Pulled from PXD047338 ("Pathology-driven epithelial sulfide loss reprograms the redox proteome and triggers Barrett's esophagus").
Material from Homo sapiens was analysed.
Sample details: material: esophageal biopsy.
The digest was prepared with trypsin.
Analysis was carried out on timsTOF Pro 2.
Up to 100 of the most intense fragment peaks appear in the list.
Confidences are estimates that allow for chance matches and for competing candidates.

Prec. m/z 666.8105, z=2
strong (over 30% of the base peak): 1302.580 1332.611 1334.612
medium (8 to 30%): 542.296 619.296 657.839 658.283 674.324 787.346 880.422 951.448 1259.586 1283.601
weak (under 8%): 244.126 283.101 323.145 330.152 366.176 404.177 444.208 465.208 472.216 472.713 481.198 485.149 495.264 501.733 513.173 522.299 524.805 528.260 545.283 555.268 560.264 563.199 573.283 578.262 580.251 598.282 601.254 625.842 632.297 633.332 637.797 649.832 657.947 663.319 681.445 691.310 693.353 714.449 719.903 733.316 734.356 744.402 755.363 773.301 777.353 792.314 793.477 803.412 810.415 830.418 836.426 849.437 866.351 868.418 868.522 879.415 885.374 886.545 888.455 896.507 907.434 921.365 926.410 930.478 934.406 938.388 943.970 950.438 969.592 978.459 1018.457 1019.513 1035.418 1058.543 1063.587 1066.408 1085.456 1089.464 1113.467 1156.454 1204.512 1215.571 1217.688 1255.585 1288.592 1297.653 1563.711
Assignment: KDAEEW(+31.99)FFTK
ID confidence: 0.40
Next best: none
Observed mass: 1331.606 Da
Marked peaks:
* 542.296 = y4
* 1018.457 = y7
* 1204.512 = y9
* 244.126 = b2
* 444.208 = b4
* 938.388 = b7
* 1085.456 = b8
* 773.301 = b6-H2O
* 921.365 = b7-NH3
* 1332.611 = parent